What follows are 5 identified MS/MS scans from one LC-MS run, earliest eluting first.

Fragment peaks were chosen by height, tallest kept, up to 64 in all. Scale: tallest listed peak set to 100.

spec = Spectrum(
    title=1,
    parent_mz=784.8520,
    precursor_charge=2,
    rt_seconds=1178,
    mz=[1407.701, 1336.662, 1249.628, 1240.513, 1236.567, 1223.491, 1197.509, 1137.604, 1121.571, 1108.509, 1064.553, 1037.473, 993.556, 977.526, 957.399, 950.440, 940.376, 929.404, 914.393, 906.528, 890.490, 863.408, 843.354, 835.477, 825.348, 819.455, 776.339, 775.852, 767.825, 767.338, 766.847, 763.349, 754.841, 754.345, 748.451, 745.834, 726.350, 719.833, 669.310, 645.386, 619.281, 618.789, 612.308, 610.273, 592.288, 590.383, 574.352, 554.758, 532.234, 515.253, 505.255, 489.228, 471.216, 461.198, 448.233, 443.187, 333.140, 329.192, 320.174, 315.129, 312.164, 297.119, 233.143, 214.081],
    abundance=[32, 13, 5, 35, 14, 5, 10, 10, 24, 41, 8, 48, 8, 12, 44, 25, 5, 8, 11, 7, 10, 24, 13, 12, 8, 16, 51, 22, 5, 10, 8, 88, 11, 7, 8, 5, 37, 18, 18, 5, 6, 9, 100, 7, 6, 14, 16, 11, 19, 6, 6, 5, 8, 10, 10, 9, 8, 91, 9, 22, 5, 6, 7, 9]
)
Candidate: [Carbamyl]-STTQASSHNPGEPGR
Match confidence: 0.99
Assignments: 329.19: y3, 515.25: y5, 612.31: y6, 726.35: y7, 863.41: y8, 950.44: y9, 1037.47: y10, 1108.51: y11, 554.76: y11 2+, 1236.57: y12, 618.79: y12 2+, 669.31: y13 2+, 719.83: y14 2+, 333.14: b3, 461.20: b4, 532.23: b5, 843.35: b8, 957.40: b9, 1240.51: b12, 312.16: y3-NH3, 610.27: y12-NH3 2+, 214.08: b2-H2O, 315.13: b3-H2O, 443.19: b4-H2O, 825.35: b8-H2O, 940.38: b9-NH3, 1223.49: b12-NH3, 929.40: a9, 775.85: precursor-H2O 2+, 776.34: precursor-NH3 2+

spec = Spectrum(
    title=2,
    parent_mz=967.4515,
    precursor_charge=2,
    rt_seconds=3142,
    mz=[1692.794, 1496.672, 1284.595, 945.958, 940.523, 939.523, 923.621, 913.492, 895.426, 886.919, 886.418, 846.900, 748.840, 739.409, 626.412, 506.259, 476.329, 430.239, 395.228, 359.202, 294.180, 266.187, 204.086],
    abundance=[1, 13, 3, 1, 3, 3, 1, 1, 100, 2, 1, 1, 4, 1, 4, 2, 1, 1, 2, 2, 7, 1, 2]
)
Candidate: [Carbamyl]-TPPVPDSGSANGSFFAPSR
Match confidence: 0.90
Assignments: 359.20: y3, 430.24: y4, 1284.60: y13, 1496.67: y15, 748.84: y15 2+, 1692.79: y17, 846.90: y17 2+, 895.43: y18 2+, 886.42: y18-H2O 2+, 886.92: y18-NH3 2+, 294.18: PPV internal, 506.26: PPVPD internal

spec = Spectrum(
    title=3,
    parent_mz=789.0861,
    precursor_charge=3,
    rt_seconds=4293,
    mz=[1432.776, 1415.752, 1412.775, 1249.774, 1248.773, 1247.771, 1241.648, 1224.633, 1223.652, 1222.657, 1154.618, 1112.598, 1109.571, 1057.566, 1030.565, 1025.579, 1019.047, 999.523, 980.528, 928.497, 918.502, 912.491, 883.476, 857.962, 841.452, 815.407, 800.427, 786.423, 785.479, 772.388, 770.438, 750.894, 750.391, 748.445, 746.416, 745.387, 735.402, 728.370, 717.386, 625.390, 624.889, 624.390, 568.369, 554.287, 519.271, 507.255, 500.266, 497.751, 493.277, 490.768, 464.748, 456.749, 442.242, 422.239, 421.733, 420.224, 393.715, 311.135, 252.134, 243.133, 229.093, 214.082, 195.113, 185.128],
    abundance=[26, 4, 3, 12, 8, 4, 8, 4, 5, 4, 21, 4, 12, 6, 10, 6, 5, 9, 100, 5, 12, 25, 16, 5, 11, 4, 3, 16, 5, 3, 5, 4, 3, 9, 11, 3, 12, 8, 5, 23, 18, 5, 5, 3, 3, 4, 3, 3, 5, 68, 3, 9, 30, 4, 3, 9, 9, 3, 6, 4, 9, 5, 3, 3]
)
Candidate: [Carbamyl]-TSPPGPAPGPGLALEPPPGLASWR
Match confidence: 0.90
Assignments: 519.27: y4, 786.42: y7, 393.72: y7 2+, 883.48: y8, 442.24: y8 2+, 980.53: y9, 490.77: y9 2+, 1109.57: y10, 1222.66: y11, 857.96: y17 2+, 1019.05: y21 2+, 800.43: y16-H2O 2+, 214.08: b2-H2O, 311.14: b3-H2O, 185.13: LA internal, 195.11: PP internal, 243.13: LE internal, 252.13: PPG internal, 420.22: PPGPA internal, 422.24: PGPGL internal, 493.28: PGPGLA internal, 1223.65: y11 iso1

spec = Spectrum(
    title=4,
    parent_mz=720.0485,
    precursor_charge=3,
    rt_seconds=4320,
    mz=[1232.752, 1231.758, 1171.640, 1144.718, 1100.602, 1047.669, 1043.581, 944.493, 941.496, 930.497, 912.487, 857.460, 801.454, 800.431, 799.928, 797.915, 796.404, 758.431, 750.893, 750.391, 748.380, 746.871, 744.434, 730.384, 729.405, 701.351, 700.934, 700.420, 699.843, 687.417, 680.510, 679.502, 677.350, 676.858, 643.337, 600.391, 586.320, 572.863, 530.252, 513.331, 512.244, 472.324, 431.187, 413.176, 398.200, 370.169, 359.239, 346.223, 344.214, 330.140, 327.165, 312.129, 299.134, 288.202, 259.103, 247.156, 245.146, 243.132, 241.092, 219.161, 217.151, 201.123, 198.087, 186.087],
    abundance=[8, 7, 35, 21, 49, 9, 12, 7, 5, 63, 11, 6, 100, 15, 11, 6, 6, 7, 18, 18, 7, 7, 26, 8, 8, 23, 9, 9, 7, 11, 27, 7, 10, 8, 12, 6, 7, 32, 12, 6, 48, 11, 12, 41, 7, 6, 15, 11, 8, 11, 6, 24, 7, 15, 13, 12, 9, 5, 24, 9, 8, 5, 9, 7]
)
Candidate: [Carbamyl]-AGSATVLSGSIAGLEGGSQLALR
Match confidence: 0.99
Assignments: 288.20: y2, 359.24: y3, 472.32: y4, 687.42: y6, 344.21: y6 2+, 744.43: y7, 801.45: y8, 930.50: y9, 1043.58: y10, 1100.60: y11, 1171.64: y12, 586.32: y12 2+, 259.10: b3, 330.14: b4, 431.19: b5, 530.25: b6, 643.34: b7, 912.49: y9-H2O, 241.09: b3-H2O, 312.13: b4-H2O, 413.18: b5-H2O, 512.24: b6-H2O, 201.12: TV internal, 243.13: LE internal

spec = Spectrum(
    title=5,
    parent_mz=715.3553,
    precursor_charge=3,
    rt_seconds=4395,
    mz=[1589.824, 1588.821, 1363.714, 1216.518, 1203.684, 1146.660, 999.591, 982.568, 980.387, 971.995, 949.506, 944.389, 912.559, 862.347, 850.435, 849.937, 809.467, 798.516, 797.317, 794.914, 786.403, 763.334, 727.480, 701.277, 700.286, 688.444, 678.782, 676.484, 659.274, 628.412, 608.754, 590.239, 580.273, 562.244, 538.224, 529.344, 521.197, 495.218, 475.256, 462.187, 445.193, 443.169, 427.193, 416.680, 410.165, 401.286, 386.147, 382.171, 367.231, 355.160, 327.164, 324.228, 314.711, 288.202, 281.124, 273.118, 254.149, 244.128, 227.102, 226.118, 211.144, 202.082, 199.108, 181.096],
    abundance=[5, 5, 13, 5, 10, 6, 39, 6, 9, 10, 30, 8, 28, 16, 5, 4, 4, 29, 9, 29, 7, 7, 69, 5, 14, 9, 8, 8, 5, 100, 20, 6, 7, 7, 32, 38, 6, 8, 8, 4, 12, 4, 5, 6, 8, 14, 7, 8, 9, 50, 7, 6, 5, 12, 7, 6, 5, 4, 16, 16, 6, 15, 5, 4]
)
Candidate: [Carbamyl]-GTPEQPQC[Carbamidomethyl]GFSNAVVQILR
Match confidence: 0.99
Assignments: 288.20: y2, 401.29: y3, 529.34: y4, 628.41: y5, 314.71: y5 2+, 727.48: y6, 798.52: y7, 912.56: y8, 999.59: y9, 1146.66: y10, 1203.68: y11, 1363.71: y12, 1588.82: y14, 794.91: y14 2+, 972.00: y17 2+, 202.08: b2, 982.57: y9-NH3, 786.40: y14-NH3 2+, 849.94: y15-H2O 2+, 850.44: y15-NH3 2+, 281.12: b3-H2O, 410.17: b4-H2O, 538.22: b5-H2O, 763.33: b7-H2O, 980.39: b9-H2O, 181.10: TP-H2O internal, 199.11: TP internal, 226.12: QP internal, 227.10: PE internal, 273.12: SNA internal, 355.16: PEQ internal, 386.15: PQC[Carbamidomethyl] internal, 443.17: PQC[Carbamidomethyl]G internal, 580.27: PEQPQ internal, 590.24: PQC[Carbamidomethyl]GF internal, 1589.82: y14 iso1

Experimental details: The material is from Homo sapiens. Sample conditions: strain: BT-474; material: cultured breast cancer cells; extract: full proteome, hydrophilic strong anion exchange fractionation; fraction: 4. Peptides were generated by digestion with trypsin. Which fragmentation method? HCD.